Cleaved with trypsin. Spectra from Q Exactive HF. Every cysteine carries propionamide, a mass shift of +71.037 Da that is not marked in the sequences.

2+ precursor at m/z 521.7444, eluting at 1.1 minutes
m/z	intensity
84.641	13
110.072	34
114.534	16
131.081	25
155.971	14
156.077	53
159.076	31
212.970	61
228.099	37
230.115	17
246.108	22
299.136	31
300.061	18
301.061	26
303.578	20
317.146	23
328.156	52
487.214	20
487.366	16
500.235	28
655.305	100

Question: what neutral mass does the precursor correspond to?
The calculation (m/z − 1.00728) × 2 returns 1041.474 Da.

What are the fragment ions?
156.077: y1 | 487.214: y4 | 655.305: y6 | 328.156: y6²⁺ | 159.076: b2 | 246.108: b3 | 317.146: b4 | 228.099: b3-H2O | 299.136: b4-H2O | 131.081: a2 | 230.115: int. SAA | 500.235: int. PAHGH | 110.072: imm H

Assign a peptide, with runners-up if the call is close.
ASSAAPAHGHH, 99%

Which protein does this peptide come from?
ATP synthase F(0) complex subunit j, mitochondrial (ATP5MJ, P14790), residues 50 to 60.

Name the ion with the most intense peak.
The ion at m/z 655.305 is y6, corresponding to the last 6 residues (PAHGHH), charge 1+.